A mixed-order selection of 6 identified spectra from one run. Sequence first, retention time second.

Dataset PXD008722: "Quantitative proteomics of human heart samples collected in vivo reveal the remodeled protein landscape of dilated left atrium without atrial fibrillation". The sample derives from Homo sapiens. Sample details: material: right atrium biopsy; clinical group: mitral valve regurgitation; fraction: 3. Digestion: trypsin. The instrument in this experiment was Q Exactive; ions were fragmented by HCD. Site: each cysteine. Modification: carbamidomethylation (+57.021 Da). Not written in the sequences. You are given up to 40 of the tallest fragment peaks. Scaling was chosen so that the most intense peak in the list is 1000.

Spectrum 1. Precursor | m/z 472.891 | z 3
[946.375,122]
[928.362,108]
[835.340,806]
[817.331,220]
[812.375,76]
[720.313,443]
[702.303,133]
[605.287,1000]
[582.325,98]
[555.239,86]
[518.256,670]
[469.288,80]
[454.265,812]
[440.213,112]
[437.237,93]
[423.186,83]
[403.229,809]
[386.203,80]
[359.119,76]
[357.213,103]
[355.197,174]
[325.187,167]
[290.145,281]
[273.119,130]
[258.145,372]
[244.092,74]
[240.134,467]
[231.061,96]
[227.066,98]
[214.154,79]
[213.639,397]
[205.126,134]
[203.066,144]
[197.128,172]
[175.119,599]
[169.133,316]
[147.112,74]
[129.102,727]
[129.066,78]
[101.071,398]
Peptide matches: {"KEPVQDDSDLDR": 0.99}
Ion assignments:
y1 175.119
y2 290.145
y3 403.229
y4 518.256
y5 605.287
y6 720.313
y7 835.340
b2 258.145
b3 355.197
b4 454.265
b5 582.325
b7 812.375
y2-NH3 273.119
y3-NH3 386.203
y6-H2O 702.303
y7-H2O 817.331
y8-NH3 946.375
b2-H2O 240.134
b4-NH3 437.237
int. PV-CO 169.133
int. PV 197.128
int. DS 203.066
int. DD 231.061
int. QD 244.092
int. PVQ 325.187
int. QDD 359.119
int. PVQD 440.213
int. PVQDD 555.239
imm. Q 101.071
Eluted at 13.7 min

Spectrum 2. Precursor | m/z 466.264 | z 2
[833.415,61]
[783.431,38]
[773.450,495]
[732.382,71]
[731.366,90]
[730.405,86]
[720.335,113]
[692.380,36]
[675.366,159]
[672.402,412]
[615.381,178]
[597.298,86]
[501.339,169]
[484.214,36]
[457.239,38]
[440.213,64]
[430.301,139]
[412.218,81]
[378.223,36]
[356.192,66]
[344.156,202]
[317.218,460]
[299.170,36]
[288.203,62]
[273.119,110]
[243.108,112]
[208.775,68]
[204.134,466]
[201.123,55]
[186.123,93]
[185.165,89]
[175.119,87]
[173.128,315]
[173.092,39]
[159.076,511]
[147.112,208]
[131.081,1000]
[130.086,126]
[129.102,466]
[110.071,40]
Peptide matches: {"SATGNAILGK": 0.99}
Ion assignments:
y1 147.112
y2 204.134
y3 317.218
y4 430.301
y5 501.339
y6 615.381
y7 672.402
y8 773.450
b2 159.076
y1-H2O 129.102
y1-NH3 130.086
y2-H2O 186.123
y8-H2O++ 378.223
b6-H2O 484.214
b7-H2O 597.298
a2 131.081
int. AT 173.092
int. GNA 243.108
int. TGN 273.119
int. NAI 299.170
int. ATGN 344.156
int. GNAI 356.192
Eluted at 17.2 min

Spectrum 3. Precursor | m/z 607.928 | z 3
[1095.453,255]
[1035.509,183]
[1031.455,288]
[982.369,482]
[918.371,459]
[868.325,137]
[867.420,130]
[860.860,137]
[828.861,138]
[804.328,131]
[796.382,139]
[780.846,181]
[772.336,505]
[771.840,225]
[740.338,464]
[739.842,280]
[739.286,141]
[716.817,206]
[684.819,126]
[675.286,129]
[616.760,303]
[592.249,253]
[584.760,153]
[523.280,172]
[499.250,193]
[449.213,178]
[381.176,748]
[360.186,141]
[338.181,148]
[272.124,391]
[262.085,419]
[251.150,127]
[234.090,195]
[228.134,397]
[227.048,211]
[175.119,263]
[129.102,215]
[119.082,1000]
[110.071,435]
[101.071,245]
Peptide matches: {"TCQSLHINEM(+15.99)CQER": 0.99}
Ion assignments:
y1 175.119
y4 592.249
y5 739.286
y6 868.325
y7 982.369
y8 1095.453
y9++ 616.760
y11++ 716.817
y12++ 780.846
y13++ 860.860
b2 262.085
y5-CH4SO 675.286
y6-CH4SO 804.328
y7-CH4SO 918.371
y8-CH4SO 1031.455
y9-CH4SO++ 584.760
y11-CH4SO++ 684.819
y12-H2O++ 771.840
y12-NH3++ 772.336
y13-CH4SO++ 828.861
a2 234.090
int. SLH 338.181
imm. Q 101.071
imm. H 110.071
Eluted at 17.9 min

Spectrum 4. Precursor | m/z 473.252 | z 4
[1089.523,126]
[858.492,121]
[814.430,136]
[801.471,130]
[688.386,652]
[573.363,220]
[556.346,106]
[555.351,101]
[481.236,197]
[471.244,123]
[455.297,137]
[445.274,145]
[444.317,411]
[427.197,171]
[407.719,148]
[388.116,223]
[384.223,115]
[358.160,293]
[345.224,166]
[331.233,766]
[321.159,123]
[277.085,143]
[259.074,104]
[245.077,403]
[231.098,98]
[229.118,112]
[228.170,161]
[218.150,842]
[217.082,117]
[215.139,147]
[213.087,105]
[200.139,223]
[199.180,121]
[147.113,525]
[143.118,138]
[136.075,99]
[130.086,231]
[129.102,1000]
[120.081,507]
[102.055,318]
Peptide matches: {"VKNLTEEM(+15.99)AGLDEIIAK": 0.99}
Ion assignments:
y1 147.113
y2 218.150
y3 331.233
y4 444.317
y5 573.363
y6 688.386
y7 801.471
y8 858.492
b2 228.170
b4 455.297
b5 556.346
b7 814.430
b7++ 407.719
b8++ 481.236
b10 1089.523
y1-H2O 129.102
y1-NH3 130.086
y2-H2O 200.139
y5-H2O 555.351
int. TE-H2O 213.087
int. LT 215.139
int. DE-CO 217.082
int. LD 229.118
int. TE 231.098
int. DE 245.077
int. EM(+15.99)-H2O 259.074
int. EM(+15.99) 277.085
int. LDE 358.160
int. LDEI 471.244
imm. E 102.055
Eluted at 44.4 min

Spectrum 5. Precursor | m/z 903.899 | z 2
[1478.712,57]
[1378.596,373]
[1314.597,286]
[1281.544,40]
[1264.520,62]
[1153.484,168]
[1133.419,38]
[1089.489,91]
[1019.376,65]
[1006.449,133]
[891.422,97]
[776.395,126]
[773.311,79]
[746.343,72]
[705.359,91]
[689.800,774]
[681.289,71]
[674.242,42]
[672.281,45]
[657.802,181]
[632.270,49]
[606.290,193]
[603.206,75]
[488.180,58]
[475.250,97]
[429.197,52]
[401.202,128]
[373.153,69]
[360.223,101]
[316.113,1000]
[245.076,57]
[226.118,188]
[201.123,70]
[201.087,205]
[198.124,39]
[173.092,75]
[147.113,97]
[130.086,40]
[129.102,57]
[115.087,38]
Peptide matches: {"AEDLPQM(+15.99)DDAVMDNVK": 0.99}
Ion assignments:
y1 147.113
y3 360.223
y4 475.250
y5 606.290
y6 705.359
y7 776.395
y8 891.422
y9 1006.449
y10 1153.484
y11 1281.544
y12 1378.596
y12++ 689.800
y13++ 746.343
b2 201.087
b3 316.113
b4 429.197
y1-H2O 129.102
y1-NH3 130.086
y10-CH4SO 1089.489
y11-NH3 1264.520
y11-H2O++ 632.270
y12-CH4SO 1314.597
y12-CH4SO++ 657.802
y12-NH3++ 681.289
a2 173.092
a4 401.202
int. PQ-CO 198.124
int. PQ 226.118
int. ED 245.076
int. PQM(+15.99) 373.153
int. PQM(+15.99)D 488.180
int. PQM(+15.99)DD 603.206
int. PQM(+15.99)DDA 674.242
Eluted at 35.4 min

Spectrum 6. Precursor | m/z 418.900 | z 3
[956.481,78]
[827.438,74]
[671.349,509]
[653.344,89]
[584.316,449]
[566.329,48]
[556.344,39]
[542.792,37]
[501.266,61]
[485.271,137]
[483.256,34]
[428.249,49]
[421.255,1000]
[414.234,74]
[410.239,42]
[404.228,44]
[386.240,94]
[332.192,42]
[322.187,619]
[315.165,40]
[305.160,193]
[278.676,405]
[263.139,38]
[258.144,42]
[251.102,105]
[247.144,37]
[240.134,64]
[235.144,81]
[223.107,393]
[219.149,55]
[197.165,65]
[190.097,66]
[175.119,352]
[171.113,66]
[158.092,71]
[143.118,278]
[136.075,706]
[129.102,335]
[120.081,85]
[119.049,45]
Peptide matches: {"GLKEGVSYVFR": 0.99}
Ion assignments:
y1 175.119
y2 322.187
y3 421.255
y4 584.316
y5 671.349
y7 827.438
y8 956.481
y9++ 542.792
b2 171.113
b4 428.249
b5 485.271
y1-NH3 158.092
y2-NH3 305.160
y3-NH3 404.228
y5-H2O 653.344
b4-H2O 410.239
b6-H2O 566.329
a2 143.118
int. VF-CO 219.149
int. SY-CO 223.107
int. YV-CO 235.144
int. KE-H2O 240.134
int. VF 247.144
int. SY 251.102
int. KE 258.144
int. YV 263.139
int. KEG 315.165
int. KEGV 414.234
imm. F 120.081
imm. Y 136.075
Eluted at 34.2 min